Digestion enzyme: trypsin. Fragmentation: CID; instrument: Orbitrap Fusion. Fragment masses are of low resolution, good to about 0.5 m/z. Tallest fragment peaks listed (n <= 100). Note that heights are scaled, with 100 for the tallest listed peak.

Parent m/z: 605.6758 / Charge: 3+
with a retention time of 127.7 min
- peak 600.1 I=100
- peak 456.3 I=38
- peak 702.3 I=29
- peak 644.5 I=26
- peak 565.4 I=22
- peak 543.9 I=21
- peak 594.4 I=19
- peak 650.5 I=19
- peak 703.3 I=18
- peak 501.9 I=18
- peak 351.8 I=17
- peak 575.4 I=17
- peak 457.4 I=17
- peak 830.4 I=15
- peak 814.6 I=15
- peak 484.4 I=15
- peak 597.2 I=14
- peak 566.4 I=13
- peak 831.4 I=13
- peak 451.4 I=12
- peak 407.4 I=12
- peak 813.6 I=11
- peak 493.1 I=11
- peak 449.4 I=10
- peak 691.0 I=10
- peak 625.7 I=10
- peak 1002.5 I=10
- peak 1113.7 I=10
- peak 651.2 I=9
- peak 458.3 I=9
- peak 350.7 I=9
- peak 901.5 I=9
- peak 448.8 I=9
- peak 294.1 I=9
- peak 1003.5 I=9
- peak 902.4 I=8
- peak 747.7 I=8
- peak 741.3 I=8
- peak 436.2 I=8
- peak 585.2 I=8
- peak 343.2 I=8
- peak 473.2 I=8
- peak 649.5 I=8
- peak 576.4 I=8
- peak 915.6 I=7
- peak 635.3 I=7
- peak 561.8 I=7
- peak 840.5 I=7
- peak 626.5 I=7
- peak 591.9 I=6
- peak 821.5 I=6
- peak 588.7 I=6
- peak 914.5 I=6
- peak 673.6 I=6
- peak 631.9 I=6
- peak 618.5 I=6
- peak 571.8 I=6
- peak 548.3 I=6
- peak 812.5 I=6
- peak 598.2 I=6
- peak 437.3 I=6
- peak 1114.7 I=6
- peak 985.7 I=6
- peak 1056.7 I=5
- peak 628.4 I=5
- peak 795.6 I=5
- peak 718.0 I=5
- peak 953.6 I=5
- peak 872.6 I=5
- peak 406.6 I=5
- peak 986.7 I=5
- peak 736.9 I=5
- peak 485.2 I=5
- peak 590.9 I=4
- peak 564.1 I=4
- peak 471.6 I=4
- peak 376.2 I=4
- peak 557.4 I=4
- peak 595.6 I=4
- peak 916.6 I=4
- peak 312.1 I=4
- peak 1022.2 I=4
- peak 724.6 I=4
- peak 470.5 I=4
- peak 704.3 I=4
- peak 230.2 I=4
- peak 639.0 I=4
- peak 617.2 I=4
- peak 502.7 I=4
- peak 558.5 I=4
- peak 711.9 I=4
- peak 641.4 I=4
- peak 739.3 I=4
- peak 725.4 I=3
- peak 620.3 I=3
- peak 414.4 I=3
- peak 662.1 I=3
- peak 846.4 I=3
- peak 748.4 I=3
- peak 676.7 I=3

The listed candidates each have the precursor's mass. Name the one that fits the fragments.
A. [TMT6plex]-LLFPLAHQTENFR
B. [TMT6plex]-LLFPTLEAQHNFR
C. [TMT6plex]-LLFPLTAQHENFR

The peptide is [TMT6plex]-LLFPLTAQHENFR (C).

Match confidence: 99%
Labelled peaks: 600.1 precursor-H2O^3, 456.3 b2, 702.3 y5, 565.4 y4, 501.9 y8^2, 351.8 y5^2, 575.4 a3, 830.4 y6, 484.4 b7-H2O^2, 451.4 y7^2, 813.6 b5, 1002.5 y8, 1113.7 b8, 901.5 y7, 448.8 b6-H2O^2, 747.7 b11^2, 436.2 y3, 343.2 b1, 914.5 b6, 1114.7 b8 13C, 985.7 b7, 736.9 y12^2, 557.4 b8^2